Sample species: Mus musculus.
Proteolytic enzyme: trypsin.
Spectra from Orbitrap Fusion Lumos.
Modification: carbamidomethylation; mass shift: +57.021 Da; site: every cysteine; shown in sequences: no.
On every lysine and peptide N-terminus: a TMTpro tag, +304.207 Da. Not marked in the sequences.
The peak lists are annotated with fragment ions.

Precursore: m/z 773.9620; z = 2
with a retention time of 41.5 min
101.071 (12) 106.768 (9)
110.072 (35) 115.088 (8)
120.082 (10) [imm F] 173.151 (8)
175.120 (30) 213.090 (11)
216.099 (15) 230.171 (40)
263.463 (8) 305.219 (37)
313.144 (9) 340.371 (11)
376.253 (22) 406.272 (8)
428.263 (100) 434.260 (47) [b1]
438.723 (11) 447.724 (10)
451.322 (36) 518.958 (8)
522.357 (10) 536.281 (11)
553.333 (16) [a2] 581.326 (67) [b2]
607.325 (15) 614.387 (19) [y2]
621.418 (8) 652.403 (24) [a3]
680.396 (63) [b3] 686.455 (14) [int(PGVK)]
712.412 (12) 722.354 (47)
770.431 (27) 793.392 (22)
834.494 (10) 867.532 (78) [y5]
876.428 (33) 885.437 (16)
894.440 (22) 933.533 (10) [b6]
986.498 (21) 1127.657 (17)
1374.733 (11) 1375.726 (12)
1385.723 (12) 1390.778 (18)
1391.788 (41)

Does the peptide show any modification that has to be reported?
The answer is no.

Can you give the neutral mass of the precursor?
A neutral mass of 1545.909 Da follows from (m/z − 1.00728) × 2.

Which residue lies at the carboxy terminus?
Tyrosine, written Y.

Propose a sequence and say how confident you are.
EFVPGVKY - 85%